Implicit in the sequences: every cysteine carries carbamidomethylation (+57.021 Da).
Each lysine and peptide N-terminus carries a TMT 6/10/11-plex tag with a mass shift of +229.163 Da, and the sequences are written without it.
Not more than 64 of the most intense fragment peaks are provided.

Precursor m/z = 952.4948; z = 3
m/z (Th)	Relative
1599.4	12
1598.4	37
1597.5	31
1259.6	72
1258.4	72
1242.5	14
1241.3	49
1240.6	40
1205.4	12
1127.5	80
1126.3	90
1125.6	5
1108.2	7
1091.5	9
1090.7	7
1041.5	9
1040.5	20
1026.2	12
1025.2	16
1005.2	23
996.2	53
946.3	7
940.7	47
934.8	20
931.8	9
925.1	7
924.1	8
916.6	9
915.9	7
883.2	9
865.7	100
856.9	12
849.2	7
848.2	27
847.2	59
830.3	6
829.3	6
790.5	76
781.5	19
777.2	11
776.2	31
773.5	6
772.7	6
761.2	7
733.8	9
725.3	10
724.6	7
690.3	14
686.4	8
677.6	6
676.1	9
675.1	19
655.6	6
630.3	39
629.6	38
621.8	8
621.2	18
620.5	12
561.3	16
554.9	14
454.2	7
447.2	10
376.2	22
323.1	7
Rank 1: ESVTDYTTPSSSLPNTVATNNAK (prob. 99%)
Modified residues: only the fixed ones
Molecular formula: C116[13C]8H201N29[15N]2O45
Intensity explained: 54%
Bond coverage: 13 of 22
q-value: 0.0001
Protein: Protein PRRC2C (Prrc2c, Q3TLH4)
Precursor neutral mass: 2854.463 Da
Stretches of unproven order: E1-D5, P9-S10, P14-V17
What each peak is: 376.2 (y1), 447.2 (y2), 561.3 (y3), 629.6 (y10^2+), 655.6 (b10^2+), 675.1 (y4), 676.1 (y4 iso1), 686.4 (y11^2+), 690.3 (b11-H2O^2+), 733.8 (b12-H2O^2+), 761.2 (b5), 773.5 (y13^2+), 776.2 (y5), 777.2 (y5 iso1), 829.3 (y6-H2O), 830.3 (y6-NH3), 847.2 (y6), 848.2 (y6 iso1), 856.9 (y15-NH3^2+ or y15-H2O^2+), 865.7 (y15^2+), 915.9 (y16^2+), 924.1 (b6), 1005.2 (b17^2+), 1025.2 (b7), 1026.2 (b7 iso1), 1040.5 (b18^2+), 1091.5 (b19^2+), 1108.2 (b8-H2O), 1126.3 (b8), 1240.6 (b22^2+), 1258.4 (y10), 1597.5 (b13), 1598.4 (b13 iso1)

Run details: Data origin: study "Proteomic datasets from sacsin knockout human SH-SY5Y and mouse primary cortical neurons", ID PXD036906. The sample was sourced from Mus musculus. Protease for the digest: trypsin. Ion dissociation was performed by CID. Expect fragment mass errors of up to 0.5 m/z.